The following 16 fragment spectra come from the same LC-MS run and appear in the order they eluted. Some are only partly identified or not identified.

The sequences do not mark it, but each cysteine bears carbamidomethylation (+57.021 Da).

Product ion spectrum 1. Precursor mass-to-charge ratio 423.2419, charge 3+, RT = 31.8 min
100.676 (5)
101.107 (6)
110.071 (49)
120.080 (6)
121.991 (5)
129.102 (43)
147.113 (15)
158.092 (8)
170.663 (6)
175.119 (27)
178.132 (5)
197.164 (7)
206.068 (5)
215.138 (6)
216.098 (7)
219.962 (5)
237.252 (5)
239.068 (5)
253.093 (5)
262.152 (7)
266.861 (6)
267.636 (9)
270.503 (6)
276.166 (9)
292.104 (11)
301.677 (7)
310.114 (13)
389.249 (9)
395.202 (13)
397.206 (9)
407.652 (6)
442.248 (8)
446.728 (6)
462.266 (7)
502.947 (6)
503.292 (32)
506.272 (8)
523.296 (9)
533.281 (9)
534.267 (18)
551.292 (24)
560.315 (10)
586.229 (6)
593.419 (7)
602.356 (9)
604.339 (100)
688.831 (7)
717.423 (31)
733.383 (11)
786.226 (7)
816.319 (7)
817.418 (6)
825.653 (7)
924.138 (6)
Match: KLGDHITNLTR
Conf.: 99%
Modified residues: none
Bond coverage: 6 of 10
Order not shown by the fragments: K1-H5
Annotated peaks:
a1	101.107
Imm-H	110.071
y1-NH3	158.092
y1	175.119
int IT	215.138
int TN	216.098
int DH	253.093
b5-NH3^2+	267.636
y2	276.166
int GDH	310.114
y3	389.249
b4-NH3	397.206
y4	503.292
a5	523.296
b5-H2O	533.281
b5-NH3	534.267
b5	551.292
y5	604.339
y6	717.423

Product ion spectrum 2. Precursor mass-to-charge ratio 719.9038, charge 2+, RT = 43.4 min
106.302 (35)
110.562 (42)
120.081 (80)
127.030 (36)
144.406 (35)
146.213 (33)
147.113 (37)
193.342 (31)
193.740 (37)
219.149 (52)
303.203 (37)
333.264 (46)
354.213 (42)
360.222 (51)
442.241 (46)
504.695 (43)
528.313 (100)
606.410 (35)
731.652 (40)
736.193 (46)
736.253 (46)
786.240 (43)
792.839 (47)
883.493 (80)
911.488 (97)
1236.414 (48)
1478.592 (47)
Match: SQRDTIPIPAGGVK
Conf.: 90%
Modified residues: none
Bond coverage: 4 of 13
Order not shown by the fragments: S1-I8, P9-A10, G12-V13
Annotated peaks:
y1	147.113
y3	303.203
y4	360.222
y6	528.313
a8	883.493
b8	911.488

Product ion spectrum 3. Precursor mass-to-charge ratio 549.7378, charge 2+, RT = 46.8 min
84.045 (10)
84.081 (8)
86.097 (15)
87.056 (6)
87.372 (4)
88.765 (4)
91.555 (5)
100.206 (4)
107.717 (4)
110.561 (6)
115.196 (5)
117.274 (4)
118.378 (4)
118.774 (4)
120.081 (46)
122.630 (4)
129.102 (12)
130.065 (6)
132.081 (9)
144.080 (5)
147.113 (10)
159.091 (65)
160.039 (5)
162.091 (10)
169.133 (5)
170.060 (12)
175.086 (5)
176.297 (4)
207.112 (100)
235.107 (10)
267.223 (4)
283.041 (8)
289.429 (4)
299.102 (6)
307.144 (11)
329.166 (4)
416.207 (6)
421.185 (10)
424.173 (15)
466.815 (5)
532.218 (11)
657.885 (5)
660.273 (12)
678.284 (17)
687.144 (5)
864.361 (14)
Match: SFWEQNCK
Conf.: 99%
Modified residues: only the fixed ones
Bond coverage: 5 of 7
Order not shown by the fragments: S1-F2, E4-Q5
Annotated peaks:
Imm-E-H2O	84.045
Imm-K-NH3	84.081
Imm-N	87.056
Imm-F	120.081
y1-H2O	129.102
y1	147.113
Imm-W	159.091
a2	207.112
b2	235.107
y2	307.144
b3	421.185
y6-NH3^2+	424.173
b4-H2O	532.218
b5-H2O	660.273
b5	678.284
y6	864.361

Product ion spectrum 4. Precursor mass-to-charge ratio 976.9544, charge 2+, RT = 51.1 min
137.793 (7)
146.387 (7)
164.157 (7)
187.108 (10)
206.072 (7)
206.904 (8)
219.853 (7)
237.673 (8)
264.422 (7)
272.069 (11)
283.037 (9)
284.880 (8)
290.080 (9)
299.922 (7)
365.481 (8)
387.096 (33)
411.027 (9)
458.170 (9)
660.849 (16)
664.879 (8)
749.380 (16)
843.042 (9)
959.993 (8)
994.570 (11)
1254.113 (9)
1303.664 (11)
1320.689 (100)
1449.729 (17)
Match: ECDVEPNDTVNTIYKR
Conf.: 90%
Modified residues: only the fixed ones
Bond coverage: 4 of 15
Order not shown by the fragments: E1-C2, D3-V4, P6-D8, T9-R16
Annotated peaks:
b2-H2O	272.069
b2	290.080
b3-H2O	387.096
y11^2+	660.849
y8	994.570
y11-NH3	1303.664
y11	1320.689
y12	1449.729

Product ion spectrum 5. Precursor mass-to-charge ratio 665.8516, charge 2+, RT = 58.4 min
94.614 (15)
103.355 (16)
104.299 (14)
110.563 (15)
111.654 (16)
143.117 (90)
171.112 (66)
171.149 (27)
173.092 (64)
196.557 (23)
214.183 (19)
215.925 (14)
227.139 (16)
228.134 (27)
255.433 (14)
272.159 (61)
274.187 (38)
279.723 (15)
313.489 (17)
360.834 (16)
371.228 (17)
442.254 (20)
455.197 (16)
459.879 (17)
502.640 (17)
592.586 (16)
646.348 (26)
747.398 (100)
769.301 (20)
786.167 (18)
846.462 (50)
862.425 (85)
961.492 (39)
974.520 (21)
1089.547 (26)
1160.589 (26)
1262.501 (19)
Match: AVADGAVTAADLTR
Conf.: 90%
Modified residues: none
Bond coverage: 6 of 13
Order not shown by the fragments: A1-V2, G5-A6, A9-R14
Annotated peaks:
a2	143.117
b2	171.112
int GAV	228.134
int AVT	272.159
y6	646.348
y7	747.398
y8	846.462
y10	974.520
y11	1089.547
y12	1160.589

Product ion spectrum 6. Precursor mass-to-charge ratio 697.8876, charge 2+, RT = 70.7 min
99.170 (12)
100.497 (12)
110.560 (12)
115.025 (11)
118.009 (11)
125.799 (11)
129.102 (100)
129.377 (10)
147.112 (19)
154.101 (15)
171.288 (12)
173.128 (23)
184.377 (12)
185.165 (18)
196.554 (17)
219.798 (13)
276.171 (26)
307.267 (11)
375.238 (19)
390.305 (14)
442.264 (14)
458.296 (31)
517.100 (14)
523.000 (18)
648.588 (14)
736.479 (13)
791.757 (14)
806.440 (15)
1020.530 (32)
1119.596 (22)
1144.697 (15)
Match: FKVDVGQYPTIK
Conf.: 90%
Modified residues: none
Bond coverage: 5 of 11
Order not shown by the fragments: F1-K2, D4-V5, G6-Y8, P9-I11
Annotated peaks:
y1-H2O	129.102
y1	147.112
b2	276.171
b3	375.238
int KVDV	442.264
y4	458.296
y7	806.440
y9	1020.530
y10	1119.596

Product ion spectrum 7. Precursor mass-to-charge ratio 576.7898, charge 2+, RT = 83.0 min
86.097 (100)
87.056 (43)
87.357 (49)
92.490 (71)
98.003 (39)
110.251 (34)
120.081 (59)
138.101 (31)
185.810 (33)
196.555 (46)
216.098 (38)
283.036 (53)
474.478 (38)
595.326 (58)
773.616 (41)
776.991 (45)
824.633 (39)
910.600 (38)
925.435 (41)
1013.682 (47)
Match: NTDNILFMGK
Conf.: 60%
Alternatives: something else [40%]
Annotated peaks:
Imm-L/I	86.097
a1	87.056
Imm-F	120.081
b2	216.098
y5	595.326

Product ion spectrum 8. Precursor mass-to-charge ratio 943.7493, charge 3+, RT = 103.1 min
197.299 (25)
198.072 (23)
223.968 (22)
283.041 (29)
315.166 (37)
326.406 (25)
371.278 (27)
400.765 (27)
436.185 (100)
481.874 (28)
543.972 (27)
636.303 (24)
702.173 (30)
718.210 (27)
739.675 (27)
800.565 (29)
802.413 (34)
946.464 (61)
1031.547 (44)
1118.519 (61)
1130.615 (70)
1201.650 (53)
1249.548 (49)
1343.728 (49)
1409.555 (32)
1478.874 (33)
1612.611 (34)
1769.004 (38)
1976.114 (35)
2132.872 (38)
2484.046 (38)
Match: ISNLMICAGASGASSCMGDSGGPLVCEK
Conf.: 60%
Alternatives: something else [40%]
Annotated peaks:
b3	315.166
y3	436.185
y7	802.413
y9	946.464
b11	1118.519
y12	1249.548
Likely also present: ASQQEAAAVSELQGALASR, charge 2, m/z 943.98; its peaks: y10 1031.547, y11 1130.615, y12 1201.650, y14 1343.728

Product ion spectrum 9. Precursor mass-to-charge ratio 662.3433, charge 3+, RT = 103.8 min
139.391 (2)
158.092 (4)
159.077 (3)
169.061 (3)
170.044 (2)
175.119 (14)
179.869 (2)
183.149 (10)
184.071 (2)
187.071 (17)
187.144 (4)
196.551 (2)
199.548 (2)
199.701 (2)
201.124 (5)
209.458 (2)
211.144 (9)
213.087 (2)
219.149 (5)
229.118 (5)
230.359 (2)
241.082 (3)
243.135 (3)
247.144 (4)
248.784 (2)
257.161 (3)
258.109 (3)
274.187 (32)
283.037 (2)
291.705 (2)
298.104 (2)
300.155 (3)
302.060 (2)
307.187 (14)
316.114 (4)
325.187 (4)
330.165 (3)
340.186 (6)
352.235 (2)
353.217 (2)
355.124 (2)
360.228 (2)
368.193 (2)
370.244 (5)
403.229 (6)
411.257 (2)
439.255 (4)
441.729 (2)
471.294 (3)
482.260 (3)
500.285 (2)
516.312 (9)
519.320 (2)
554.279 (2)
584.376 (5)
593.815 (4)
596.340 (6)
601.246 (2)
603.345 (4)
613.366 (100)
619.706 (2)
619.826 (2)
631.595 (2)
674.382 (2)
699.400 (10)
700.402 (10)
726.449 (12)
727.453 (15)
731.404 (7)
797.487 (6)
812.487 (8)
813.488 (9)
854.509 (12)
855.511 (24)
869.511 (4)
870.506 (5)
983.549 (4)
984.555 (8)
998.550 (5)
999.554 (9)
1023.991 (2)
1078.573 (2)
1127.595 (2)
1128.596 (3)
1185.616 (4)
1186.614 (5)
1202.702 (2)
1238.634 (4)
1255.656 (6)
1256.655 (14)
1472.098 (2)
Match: VFLIGCGVSTGYGAAVNTAK
Conf.: 90%
Modified residues: only the fixed ones
Bond coverage: 6 of 19
Order not shown by the fragments: V1-F2, I4-G7, V8-Y12, A15-K20
Annotated peaks:
y2-NH3	201.124
a2	219.149
b2	247.144
b3	360.228
y6	603.345
y13^2+	619.826
y7	674.382
y8	731.404
y13	1238.634

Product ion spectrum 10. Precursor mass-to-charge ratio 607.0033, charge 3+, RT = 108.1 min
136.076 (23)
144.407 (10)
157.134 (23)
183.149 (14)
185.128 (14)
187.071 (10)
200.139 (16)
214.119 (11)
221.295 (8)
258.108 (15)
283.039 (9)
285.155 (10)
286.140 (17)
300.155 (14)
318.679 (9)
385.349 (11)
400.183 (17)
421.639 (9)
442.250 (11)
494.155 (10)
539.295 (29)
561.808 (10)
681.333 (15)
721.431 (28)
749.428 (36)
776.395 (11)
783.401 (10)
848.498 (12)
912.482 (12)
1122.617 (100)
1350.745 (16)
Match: IADAVNIPLGHLEESLK
Conf.: 90%
Modified residues: none
Bond coverage: 4 of 16
Order not shown by the fragments: I1-A2, A4-I7, P8-L9, G10-K17
Annotated peaks:
a2	157.134
b2	185.128
int ADA	258.108
int AVN	285.155
int DAV	286.140
b3	300.155
int DAVN	400.183
y10^2+	561.808
y8	912.482
y10	1122.617

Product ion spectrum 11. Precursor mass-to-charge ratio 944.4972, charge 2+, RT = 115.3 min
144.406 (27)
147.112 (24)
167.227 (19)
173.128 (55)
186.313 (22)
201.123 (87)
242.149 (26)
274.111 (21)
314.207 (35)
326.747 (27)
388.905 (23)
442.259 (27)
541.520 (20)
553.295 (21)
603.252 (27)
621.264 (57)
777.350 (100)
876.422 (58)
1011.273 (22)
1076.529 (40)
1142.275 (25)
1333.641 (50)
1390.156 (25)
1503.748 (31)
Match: TVIAGLEQSLVGVCEGQK
Conf.: 99%
Modified residues: only the fixed ones
Bond coverage: 10 of 17
Order not shown by the fragments: T1-V2, E7-Q8, S9-L10, G12-V13, C14-Q17
Annotated peaks:
y1	147.112
a2	173.128
b2	201.123
int IAG	242.149
b3	314.207
b5	442.259
y5-H2O	603.252
y5	621.264
y7	777.350
y8	876.422
y10	1076.529
y12	1333.641
y14	1503.748

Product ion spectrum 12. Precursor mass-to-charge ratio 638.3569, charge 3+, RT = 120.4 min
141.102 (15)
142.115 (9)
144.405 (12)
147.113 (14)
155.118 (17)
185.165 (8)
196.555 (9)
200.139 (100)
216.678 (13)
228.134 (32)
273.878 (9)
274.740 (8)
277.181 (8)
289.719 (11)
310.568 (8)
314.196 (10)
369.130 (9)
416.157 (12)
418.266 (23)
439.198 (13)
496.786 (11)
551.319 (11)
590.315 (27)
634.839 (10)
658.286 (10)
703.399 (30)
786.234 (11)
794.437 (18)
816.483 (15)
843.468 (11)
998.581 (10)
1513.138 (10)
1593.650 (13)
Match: NIVLDDGKEILLGDLGTK
Conf.: 90%
Modified residues: none
Bond coverage: 6 of 17
Order not shown by the fragments: N1-I2, V3-I10, G13-D14, L15-T17
Annotated peaks:
y1	147.113
a2	200.139
b2	228.134
y4	418.266
y6	590.315
y7	703.399
y8	816.483
y16^2+	843.468

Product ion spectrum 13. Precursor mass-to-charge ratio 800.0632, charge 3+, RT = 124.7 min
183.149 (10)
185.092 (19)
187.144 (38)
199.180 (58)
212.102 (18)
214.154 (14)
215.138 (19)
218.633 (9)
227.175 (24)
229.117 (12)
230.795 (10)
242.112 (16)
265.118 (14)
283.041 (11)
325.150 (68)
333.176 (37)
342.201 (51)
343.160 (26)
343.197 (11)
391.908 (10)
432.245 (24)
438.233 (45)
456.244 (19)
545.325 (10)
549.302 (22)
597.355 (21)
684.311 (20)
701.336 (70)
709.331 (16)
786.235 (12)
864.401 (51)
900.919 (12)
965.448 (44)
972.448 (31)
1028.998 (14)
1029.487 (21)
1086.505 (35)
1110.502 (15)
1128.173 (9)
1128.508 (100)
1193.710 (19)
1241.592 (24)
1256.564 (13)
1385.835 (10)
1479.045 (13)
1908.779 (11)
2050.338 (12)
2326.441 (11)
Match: ILDLGSGSGRDCYMLSQLVGEK
Conf.: 90%
Modified residues: only the fixed ones
Bond coverage: 6 of 21
Order not shown by the fragments: G5-Q17, G20-K22
Annotated peaks:
a2	199.180
b2	227.175
y3	333.176
b3	342.201
y4	432.245
y5	545.325
y18^2+	972.448
y19^2+	1028.998
y20^2+	1086.505

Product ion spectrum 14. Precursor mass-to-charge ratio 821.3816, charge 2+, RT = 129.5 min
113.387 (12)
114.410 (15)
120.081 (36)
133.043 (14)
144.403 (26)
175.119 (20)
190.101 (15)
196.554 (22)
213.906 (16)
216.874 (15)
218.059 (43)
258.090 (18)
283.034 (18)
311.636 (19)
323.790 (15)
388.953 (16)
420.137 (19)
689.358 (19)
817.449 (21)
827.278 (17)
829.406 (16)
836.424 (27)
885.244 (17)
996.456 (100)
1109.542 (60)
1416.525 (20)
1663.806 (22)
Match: GCMALLCFTLDNAR
Conf.: 99%
Modified residues: only the fixed ones
Bond coverage: 7 of 13
Order not shown by the fragments: G1-C2, M3-A4, T9-A13
Annotated peaks:
Imm-F	120.081
Imm-C(cam)	133.043
y1	175.119
b2	218.059
b4	420.137
y6	689.358
y7	836.424
y8	996.456
y9	1109.542

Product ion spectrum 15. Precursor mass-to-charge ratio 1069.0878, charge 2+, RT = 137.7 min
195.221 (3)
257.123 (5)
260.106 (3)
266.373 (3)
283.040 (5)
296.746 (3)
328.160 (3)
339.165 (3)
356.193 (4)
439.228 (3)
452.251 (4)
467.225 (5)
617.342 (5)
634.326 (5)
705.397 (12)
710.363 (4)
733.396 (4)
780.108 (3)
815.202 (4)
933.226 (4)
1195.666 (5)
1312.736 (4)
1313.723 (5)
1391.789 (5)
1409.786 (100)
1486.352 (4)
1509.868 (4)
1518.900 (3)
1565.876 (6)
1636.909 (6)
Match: LMQQAGVPPGVVNIVFGTGPR
Conf.: 90%
Modified residues: none
Bond coverage: 6 of 20
Order not shown by the fragments: L1-Q4, G6-V7, P9-I14, F16-R21
Annotated peaks:
int QQ	257.123
int MQ	260.106
int QQA	328.160
int QAGV	356.193
y6	634.326
y14^2+	705.397
b7-H2O	710.363
y7	733.396
y13	1312.736
y14-H2O	1391.789
y14	1409.786
y16	1565.876
y17	1636.909

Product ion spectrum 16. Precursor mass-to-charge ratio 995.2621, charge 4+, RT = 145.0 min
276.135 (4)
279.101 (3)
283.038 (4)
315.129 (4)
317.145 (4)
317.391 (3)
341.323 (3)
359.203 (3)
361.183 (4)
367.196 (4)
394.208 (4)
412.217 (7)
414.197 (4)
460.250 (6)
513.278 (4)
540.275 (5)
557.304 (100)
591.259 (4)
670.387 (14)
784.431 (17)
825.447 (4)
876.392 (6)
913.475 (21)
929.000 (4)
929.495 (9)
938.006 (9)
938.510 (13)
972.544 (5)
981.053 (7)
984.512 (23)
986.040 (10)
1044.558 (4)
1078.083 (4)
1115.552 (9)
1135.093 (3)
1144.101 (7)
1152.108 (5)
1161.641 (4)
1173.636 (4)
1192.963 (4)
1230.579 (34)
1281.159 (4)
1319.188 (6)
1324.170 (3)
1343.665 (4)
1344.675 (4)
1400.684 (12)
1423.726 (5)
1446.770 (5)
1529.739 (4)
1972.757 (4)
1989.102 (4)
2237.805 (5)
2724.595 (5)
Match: QTSIPIEHRVPFLEINIPSMFQGIDMAENLPTSPR
Conf.: 90%
Modified residues: none
Bond coverage: 15 of 34
Order not shown by the fragments: Q1-S3, I4-V10, P11-N16, I17-M20, F21-Q22, S33-R35
Annotated peaks:
int FQ	276.135
int AEN	315.129
b3	317.145
y3	359.203
b4-H2O	412.217
int QGID	414.197
y4	460.250
y5-NH3	540.275
y5	557.304
int PSMFQ	591.259
y6	670.387
y7	784.431
y8	913.475
b16-H2O^2+	929.000
b16-NH3^2+	929.495
b16^2+	938.006
b16^2+ iso1	938.510
y9	984.512
b17-NH3^2+	986.040
b9-H2O	1044.558
b19-NH3^2+	1078.083
y10	1115.552
b20^2+	1152.108
b10	1161.641
y11	1230.579
b22-NH3^2+	1281.159
y12	1343.665
y12 iso1	1344.675
y13	1400.684
b25-NH3^2+	1423.726

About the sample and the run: Taxon: Sparus aurata. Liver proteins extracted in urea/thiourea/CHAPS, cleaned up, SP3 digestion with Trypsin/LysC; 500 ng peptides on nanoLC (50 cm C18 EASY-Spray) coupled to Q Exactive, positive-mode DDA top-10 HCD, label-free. The sample: material: liver; trial: net handling; time: 45 days. Enzyme used for proteolysis: trypsin. Mass spectrometer: Q Exactive.